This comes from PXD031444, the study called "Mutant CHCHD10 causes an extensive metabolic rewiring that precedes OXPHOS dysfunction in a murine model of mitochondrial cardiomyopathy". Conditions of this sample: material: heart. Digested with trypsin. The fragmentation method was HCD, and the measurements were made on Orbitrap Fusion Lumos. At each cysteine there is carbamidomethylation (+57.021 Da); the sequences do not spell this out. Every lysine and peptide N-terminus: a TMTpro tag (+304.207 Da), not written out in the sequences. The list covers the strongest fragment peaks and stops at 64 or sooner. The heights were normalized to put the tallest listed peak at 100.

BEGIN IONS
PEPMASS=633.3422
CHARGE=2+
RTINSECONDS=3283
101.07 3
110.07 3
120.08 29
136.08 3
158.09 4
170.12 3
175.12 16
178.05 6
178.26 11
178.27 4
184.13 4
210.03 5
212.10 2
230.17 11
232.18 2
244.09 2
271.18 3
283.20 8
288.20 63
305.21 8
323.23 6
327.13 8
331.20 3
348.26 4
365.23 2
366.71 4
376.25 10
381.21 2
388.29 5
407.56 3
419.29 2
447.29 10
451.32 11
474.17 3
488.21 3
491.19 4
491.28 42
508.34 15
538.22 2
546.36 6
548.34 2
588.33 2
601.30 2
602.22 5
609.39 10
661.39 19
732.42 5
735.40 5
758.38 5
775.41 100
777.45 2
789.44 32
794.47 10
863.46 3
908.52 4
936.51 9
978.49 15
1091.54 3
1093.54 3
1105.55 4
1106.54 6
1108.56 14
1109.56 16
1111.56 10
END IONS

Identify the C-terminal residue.
Arginine, R.

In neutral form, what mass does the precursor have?
1264.670 Da, which is the difference m/z − 1.00728 multiplied by 2.

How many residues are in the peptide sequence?
The peptide is 8 residues long.

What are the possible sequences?
ADPFQDLR, 99%

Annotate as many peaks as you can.
imm. Q 101.07, imm. F 120.08, y1-17 158.09, y1 175.12, int. QD 244.09, y2-17 271.18, y2 288.20, intact tag 305.21, a1 348.26, b1 376.25, int. DPFQ 488.21, b2 491.28, b3 588.33, int. PFQDL 601.30, b4 735.40, y6-17 758.38, y6 775.41, b5 863.46, b6 978.49
Further peaks fit a co-eluting peptide: AAVDAGFVPNDM[+15.9949]QVGQTGK (4+), giving b2 447.29, y1 451.32, y2 508.34, b3 546.36, y3 609.39, b4 661.39, b5 732.42, b6 789.44, y5 794.47, b7 936.51